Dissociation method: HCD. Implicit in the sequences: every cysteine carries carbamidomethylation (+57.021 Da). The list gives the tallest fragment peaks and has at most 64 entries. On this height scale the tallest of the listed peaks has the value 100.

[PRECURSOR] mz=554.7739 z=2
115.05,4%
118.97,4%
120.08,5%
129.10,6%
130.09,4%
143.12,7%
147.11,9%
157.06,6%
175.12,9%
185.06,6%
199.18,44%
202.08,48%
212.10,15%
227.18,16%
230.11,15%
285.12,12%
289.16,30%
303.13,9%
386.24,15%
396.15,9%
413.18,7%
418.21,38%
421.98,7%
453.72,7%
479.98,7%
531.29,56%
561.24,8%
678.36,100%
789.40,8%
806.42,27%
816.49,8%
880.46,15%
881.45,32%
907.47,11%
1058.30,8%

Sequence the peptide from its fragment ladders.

From precursor m/z 554.7739 and charge 2+, the neutral mass comes to 1107.533 Da.

y series, reading in from the C-terminus, initial value water plus a proton (19.018):
y1 175.12: +156.10 = R
y2 289.16: +114.04 = N
y3 418.21: +129.05 = E
y4 531.29: +113.08 = L/I
y5 678.36: +147.07 = F
y6 806.42: +128.06 = Q
y7 907.47: +101.05 = T
Gap from the last y ion to MH+: 201.07 = a gap consistent with N + S

b ions read from the N-terminal end; the starting point is a proton (1.007):
b2 202.08: +201.07 = a gap consistent with N + S
b3 303.13: +101.05 = T

The steps fix (201.07 Da)TQFLENR, where a mass stands for residues that they leave open. L is written for L/I.

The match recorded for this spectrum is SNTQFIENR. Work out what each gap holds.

201.07 = SN (calculated 201.075)
Its calculated mass is 1107.531 Da, and the precursor gives 1107.533.

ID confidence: confident
Peak identities:
* 175.12 = y1
* 289.16 = y2
* 418.21 = y3
* 531.29 = y4
* 678.36 = y5
* 806.42 = y6
* 907.47 = y7
* 202.08 = b2
* 303.13 = b3
* 789.40 = y6-NH3
* 185.06 = b2-NH3
* 285.12 = b3-H2O
* 413.18 = b4-H2O
* 561.24 = b5-NH3
* 212.10 = int. TQ-H2O
* 230.11 = int. TQ
* 120.08 = immonium F